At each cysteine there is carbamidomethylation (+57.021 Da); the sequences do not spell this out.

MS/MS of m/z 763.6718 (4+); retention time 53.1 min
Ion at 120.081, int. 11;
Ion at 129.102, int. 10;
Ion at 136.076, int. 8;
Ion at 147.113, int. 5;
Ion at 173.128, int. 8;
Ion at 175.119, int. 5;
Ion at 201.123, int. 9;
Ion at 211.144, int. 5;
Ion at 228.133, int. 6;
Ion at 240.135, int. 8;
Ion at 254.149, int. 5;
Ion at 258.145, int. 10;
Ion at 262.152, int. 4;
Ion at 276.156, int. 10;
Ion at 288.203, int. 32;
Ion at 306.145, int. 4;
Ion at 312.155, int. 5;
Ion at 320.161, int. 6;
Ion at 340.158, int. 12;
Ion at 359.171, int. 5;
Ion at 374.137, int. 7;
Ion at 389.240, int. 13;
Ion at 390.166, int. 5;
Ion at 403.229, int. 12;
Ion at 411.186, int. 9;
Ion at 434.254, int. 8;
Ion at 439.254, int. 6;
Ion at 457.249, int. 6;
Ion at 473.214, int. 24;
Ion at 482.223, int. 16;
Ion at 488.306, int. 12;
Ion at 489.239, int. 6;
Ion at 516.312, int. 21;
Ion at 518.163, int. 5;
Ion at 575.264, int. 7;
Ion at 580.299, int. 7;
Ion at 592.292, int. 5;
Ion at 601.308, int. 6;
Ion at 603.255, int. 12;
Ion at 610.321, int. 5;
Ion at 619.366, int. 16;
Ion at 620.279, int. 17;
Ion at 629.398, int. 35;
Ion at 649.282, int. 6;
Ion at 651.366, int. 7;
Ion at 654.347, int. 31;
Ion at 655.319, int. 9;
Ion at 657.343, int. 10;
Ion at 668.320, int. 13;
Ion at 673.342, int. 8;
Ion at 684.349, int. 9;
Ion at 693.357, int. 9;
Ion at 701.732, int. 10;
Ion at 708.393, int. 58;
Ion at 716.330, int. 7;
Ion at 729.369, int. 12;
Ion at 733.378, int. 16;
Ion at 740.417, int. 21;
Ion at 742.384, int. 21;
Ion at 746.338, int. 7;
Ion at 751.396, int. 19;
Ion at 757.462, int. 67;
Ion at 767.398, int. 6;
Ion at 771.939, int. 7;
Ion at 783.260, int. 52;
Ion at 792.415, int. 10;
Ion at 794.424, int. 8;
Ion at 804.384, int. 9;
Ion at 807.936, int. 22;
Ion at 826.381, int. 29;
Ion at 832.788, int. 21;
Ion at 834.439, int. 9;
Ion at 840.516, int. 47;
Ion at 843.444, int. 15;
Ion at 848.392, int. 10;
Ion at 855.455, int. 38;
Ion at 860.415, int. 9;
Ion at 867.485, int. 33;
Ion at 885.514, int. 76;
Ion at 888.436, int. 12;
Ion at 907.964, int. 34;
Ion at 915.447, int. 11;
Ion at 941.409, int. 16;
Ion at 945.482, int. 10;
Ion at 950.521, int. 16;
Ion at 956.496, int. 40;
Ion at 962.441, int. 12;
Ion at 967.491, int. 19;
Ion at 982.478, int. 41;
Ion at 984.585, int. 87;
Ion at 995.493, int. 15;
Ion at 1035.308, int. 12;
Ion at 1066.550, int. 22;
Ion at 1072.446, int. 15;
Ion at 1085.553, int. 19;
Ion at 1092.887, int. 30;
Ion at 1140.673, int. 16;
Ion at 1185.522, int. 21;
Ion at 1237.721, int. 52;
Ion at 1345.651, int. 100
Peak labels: 175.119 y1 +R; 288.203 y2 +L; 403.229 y3 +D; 516.312 y4 +I; 629.398 y5 +L; 757.462 y6 +Q; 885.514 y7 +Q; 984.585 y8 +V; 1140.673 y10 +GV; 1237.721 y11 +P; 619.366 y11^2; 657.343 b12^2; 751.396 b14^2 +ST; 807.936 b15^2 +L; 843.444 b16^2 +A; 907.964 b17^2 +E; 956.496 b18^2 +P; 434.254 y7-H2O^2; 254.149 b3-H2O; 592.292 b11-NH3^2; 742.384 b14-H2O^2; 834.439 b16-H2O^2
Interpretation: IASKEEKELGDISTLAEPGVVQQLIDLR
Probability: 0.99
Chemical formula: C133H227N35O46; Monoisotopic mass: 3050.6499 Da; Error: +2.7 ppm; Matched intensity: 34%; Bonds covered: 14 of 27; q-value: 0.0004; Protein match: Acetyl-coenzyme A synthetase (PPAR00522_LOCUS11893, A0A6U0VSC6); Observed mass: 3050.658 Da; Order taken from the database: I1-I12, S13-T14, G19-V20

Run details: The biological material was derived from Polytomella sp. SAG 198.80. The enzyme used for digestion was trypsin. The mass spectrometer used for acquisition was Q Exactive HF.